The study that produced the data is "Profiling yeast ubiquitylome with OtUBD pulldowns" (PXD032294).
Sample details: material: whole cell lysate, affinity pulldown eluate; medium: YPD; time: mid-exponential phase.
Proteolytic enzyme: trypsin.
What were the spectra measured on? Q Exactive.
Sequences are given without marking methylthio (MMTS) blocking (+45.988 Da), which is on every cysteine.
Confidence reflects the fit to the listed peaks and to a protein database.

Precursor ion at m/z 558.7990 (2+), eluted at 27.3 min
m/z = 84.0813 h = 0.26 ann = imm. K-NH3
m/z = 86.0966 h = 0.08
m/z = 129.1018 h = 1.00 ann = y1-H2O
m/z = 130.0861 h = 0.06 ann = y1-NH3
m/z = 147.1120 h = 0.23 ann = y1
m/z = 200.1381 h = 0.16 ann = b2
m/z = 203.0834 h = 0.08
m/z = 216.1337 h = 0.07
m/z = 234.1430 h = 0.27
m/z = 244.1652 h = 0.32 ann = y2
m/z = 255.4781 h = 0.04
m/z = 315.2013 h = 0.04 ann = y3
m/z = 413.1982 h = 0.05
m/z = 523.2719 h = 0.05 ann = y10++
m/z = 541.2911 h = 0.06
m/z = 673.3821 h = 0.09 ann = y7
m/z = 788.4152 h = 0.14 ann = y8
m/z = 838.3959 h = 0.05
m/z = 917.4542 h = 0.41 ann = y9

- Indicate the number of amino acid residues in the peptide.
  Residue count: 11.

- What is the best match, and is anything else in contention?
  AKEDTGVTAPK
Probability: 0.99
Could also be: none close